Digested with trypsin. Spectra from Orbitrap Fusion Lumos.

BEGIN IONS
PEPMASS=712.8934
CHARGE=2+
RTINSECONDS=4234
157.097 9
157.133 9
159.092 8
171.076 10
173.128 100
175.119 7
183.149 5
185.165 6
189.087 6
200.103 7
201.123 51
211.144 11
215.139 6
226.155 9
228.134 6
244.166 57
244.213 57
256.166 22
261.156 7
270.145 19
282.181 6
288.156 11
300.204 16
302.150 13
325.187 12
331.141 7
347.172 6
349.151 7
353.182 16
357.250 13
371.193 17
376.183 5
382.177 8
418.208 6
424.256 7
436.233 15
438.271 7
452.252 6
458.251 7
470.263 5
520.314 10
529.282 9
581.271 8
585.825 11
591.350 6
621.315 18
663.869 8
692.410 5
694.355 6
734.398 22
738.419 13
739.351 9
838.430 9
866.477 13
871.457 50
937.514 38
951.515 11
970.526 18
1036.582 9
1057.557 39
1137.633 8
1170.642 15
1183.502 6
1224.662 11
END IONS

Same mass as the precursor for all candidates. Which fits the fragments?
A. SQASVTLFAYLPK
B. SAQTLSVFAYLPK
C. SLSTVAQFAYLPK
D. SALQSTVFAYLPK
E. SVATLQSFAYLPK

Candidate C, SLSTVAQFAYLPK. Ion matches (b and y): 5 for A, 5 for B, 12 for C, 5 for D and 5 for E.

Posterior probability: 99%
Annotation:
mz,ion
173.128,a2
244.166,y2
201.123,b2
937.514,y8
270.145,b3-H2O
371.193,b4-H2O
357.250,y3
738.419,y6
866.477,y7
1224.662,y11
211.144,internal-LP
288.156,b3
171.076,internal-ST-H2O
520.314,y4
1036.582,y9
226.155,y2-H2O
382.177,internal-FAY
1137.633,y10
200.103,internal-AQ
418.208,internal-AQFA
347.172,internal-AQF
591.350,y5
189.087,internal-ST
183.149,internal-LP-CO
470.263,b5-H2O